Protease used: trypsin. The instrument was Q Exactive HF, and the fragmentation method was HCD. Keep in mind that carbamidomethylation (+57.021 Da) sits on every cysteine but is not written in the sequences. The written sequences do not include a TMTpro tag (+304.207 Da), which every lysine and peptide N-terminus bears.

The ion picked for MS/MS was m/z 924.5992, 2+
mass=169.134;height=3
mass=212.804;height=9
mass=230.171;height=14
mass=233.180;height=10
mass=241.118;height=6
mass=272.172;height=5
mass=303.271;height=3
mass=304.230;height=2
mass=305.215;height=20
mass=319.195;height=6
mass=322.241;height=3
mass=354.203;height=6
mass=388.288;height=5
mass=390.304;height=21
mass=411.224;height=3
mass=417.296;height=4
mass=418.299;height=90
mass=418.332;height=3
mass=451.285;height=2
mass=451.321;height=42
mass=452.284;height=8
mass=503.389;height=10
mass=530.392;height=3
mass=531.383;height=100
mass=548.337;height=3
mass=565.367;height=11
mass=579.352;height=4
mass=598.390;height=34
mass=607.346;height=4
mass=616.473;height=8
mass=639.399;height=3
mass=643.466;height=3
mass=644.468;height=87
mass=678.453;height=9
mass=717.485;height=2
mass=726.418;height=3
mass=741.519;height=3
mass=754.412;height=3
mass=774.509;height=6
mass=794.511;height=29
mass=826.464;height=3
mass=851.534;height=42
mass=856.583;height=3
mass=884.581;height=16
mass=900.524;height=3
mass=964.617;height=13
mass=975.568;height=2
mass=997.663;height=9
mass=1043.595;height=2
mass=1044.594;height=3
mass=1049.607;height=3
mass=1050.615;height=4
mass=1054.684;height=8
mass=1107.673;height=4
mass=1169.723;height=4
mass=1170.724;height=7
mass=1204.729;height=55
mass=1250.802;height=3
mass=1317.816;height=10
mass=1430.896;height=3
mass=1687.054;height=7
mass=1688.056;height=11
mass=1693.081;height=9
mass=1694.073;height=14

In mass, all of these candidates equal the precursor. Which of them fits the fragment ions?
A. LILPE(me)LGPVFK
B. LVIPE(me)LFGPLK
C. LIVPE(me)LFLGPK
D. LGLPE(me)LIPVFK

A, sequence LILPE(me)LGPVFK. Matches among the b and y ions: 17 for A, 3 for B, 5 for C and 7 for D.

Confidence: 90%
What each peak is:
- 241.118: PE(me) internal
- 305.215: intact tag
- 354.203: LPE(me) internal
- 390.304: a1
- 411.224: PE(me)LG internal
- 418.299: b1
- 451.321: y1
- 503.389: a2
- 531.383: b2
- 598.390: y2
- 607.346: PE(me)LGPV internal
- 616.473: a3
- 644.468: b3
- 741.519: b4
- 794.511: y4
- 851.534: y5
- 856.583: a5
- 884.581: b5
- 964.617: y6
- 997.663: b6
- 1054.684: b7
- 1107.673: y7
- 1204.729: y8
- 1250.802: b9
- 1317.816: y9
- 1430.896: y10